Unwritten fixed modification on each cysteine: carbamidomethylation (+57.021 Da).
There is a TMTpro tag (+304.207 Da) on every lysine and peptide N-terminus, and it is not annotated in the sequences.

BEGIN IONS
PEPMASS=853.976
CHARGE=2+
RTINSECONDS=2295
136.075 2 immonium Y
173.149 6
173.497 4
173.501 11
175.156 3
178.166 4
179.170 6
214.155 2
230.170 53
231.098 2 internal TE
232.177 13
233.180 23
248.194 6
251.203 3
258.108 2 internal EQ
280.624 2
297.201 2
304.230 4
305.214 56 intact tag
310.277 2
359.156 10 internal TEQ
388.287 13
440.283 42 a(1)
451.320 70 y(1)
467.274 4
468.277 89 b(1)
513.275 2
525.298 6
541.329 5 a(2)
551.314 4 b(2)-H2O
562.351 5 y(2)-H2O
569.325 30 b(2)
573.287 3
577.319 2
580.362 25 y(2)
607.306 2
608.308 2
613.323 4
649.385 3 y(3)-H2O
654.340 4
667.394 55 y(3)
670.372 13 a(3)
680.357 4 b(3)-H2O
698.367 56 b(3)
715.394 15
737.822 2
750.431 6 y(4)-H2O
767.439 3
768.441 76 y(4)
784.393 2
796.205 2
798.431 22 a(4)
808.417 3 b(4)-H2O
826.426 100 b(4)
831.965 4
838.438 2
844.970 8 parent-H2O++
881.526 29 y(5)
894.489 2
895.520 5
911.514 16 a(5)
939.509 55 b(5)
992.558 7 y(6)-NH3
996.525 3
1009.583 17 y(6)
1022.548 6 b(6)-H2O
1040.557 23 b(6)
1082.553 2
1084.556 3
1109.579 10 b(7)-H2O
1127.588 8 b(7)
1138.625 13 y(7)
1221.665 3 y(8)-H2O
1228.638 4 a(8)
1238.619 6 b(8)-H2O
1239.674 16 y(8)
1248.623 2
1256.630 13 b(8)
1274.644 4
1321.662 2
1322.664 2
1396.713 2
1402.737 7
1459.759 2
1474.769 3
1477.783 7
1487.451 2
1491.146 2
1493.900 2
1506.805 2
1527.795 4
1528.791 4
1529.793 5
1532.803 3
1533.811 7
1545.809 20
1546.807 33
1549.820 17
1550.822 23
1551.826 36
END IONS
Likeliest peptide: YTEQITSEK, probability 99%
Matched intensity: 68%

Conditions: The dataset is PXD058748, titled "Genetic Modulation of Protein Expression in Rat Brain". Biological source: Rattus norvegicus. Sample conditions: material: whole brain. Cleavage enzyme: trypsin. Instrument: Orbitrap Fusion; fragmentation: HCD.